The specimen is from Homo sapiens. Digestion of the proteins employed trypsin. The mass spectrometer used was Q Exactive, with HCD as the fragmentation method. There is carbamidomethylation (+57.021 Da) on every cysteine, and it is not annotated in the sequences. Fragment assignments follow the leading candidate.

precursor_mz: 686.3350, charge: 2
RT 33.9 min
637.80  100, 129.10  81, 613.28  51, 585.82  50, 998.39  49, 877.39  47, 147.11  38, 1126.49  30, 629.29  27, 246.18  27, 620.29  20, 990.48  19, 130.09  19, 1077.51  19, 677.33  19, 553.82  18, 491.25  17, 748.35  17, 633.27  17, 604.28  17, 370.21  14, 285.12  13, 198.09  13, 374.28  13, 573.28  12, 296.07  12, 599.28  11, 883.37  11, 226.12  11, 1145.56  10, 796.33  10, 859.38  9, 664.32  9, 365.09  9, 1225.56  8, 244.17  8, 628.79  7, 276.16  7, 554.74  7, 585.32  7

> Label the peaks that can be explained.
m/z 129.10: y_1-H2O
m/z 130.09: y_1-NH3
m/z 147.11: y_1
m/z 246.18: y_2
m/z 374.28: y_3
m/z 554.74: b_9-H2O^2
m/z 604.28: b_10-H2O^2
m/z 613.28: b_10^2
m/z 633.27: b_5
m/z 677.33: precursor-H2O^2
m/z 796.33: b_6
m/z 883.37: b_7
m/z 998.39: b_8
m/z 1126.49: b_9
m/z 1225.56: b_10

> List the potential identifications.
TMREDYSDKVK - high

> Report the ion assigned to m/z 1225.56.
What appears at m/z 1225.56 is b_10, namely the first 10 residues (TMREDYSDKV), charge 1+.

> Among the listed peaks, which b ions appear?
b5, b6, b7, b8, b9 and b10.